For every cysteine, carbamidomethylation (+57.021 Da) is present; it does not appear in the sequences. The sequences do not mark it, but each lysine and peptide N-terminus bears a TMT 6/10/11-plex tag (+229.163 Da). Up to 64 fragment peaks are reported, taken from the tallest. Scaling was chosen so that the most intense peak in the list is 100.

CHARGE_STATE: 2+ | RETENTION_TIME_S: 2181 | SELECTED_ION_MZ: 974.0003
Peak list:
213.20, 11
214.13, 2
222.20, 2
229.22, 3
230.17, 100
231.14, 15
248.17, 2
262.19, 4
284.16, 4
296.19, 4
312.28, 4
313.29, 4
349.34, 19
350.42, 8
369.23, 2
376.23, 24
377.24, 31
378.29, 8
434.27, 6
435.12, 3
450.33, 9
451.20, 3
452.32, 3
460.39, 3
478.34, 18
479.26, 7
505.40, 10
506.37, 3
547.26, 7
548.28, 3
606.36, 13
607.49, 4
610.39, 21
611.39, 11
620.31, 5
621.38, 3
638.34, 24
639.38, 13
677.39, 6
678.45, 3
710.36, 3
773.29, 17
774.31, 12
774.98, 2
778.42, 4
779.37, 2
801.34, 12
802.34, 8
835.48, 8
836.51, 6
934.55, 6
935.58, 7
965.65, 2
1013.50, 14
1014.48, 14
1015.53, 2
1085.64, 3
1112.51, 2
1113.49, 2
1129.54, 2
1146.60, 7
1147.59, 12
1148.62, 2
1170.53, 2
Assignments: {"376.23": "y1 +K", "505.40": "y2 +E", "606.36": "y3 +T", "677.39": "y4 +A", "778.42": "y5 +T", "835.48": "y6 +G", "934.55": "y7 +V", "1146.60": "y9 +PD", "377.24": "b1 +F", "478.34": "b2 +T", "638.34": "b3 +C", "801.34": "b4 +Y", "1013.50": "b6 +PD", "1112.51": "b7 +V", "460.39": "b2-H2O", "620.31": "b3-H2O", "349.34": "a1", "450.33": "a2", "610.39": "a3", "378.29": "b1 M+1", "479.26": "b2 M+1", "506.37": "y2 M+1", "607.49": "y3 M+1", "621.38": "b3-H2O M+1", "639.38": "b3 M+1", "779.37": "y5 M+1"}
Interpretation: FTCYPDVGTATEK 99%
Modified residues: only the fixed ones; Formula: C81[13C]8H137N17[15N]2O27S; Precursor error: -0.0 ppm; Matched intensity: 48%; From protein: Sucrase-isomaltase, intestinal (Sis, F8VQM5); Location: 932-944; Taxon: Mus musculus; Order not fixed by the main ion series: P5-D6

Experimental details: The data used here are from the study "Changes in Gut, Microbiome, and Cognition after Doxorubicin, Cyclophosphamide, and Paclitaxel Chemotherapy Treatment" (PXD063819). Material from Mus musculus was analysed. Proteolytic enzyme: trypsin. Spectra were acquired on Orbitrap Eclipse. Fragment masses are of low resolution, good to about 0.5 m/z.